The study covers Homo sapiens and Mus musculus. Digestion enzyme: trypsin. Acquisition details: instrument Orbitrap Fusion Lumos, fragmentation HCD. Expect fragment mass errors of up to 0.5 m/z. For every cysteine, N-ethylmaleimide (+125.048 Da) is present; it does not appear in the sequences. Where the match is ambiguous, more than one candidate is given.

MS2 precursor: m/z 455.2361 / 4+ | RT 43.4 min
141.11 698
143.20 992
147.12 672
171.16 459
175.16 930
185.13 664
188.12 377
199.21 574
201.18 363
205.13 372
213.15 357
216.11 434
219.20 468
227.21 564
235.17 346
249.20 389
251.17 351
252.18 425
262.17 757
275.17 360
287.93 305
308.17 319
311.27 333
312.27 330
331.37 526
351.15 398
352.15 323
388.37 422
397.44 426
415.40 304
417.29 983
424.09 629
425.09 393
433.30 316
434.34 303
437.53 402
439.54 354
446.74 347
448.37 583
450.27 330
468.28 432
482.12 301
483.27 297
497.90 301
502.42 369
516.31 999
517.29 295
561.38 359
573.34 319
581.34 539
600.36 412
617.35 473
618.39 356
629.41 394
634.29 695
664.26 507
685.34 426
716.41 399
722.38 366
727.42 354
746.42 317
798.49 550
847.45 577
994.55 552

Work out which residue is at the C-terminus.
Lysine [K].

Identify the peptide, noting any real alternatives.
GM[+15.9949]GLVNHVFTEDNLKK
Estimated probability: 99%
Also possible: nothing close

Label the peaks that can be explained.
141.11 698 unknown
143.20 992 unknown
147.12 672 y1
171.16 459 unknown
175.16 930 unknown
185.13 664 unknown
188.12 377 unknown
199.21 574 unknown
201.18 363 unknown
205.13 372 b2
213.15 357 unknown
216.11 434 unknown
219.20 468 unknown
227.21 564 unknown
235.17 346 unknown
249.20 389 unknown
251.17 351 unknown
252.18 425 unknown
262.17 757 b3
275.17 360 y2
287.93 305 unknown
308.17 319 unknown
311.27 333 unknown
312.27 330 unknown
331.37 526 unknown
351.15 398 unknown
352.15 323 unknown
388.37 422 y3
397.44 426 unknown
415.40 304 unknown
417.29 983 unknown
424.09 629 unknown
425.09 393 unknown
433.30 316 unknown
434.34 303 unknown
437.53 402 unknown
439.54 354 unknown
446.74 347 unknown
448.37 583 unknown
450.27 330 unknown
468.28 432 unknown
482.12 301 unknown
483.27 297 unknown
497.90 301 y8²⁺
502.42 369 y4
516.31 999 unknown
517.29 295 unknown
561.38 359 unknown
573.34 319 unknown
581.34 539 unknown
600.36 412 unknown
617.35 473 y5
618.39 356 unknown
629.41 394 unknown
634.29 695 unknown
664.26 507 unknown
685.34 426 unknown
716.41 399 unknown
722.38 366 y12²⁺
727.42 354 unknown
746.42 317 y6
798.49 550 unknown
847.45 577 y7
994.55 552 y8

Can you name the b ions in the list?
b2 and b3.

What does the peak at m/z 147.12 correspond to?
m/z 147.12 = y1; the last residue (K), charge 1+.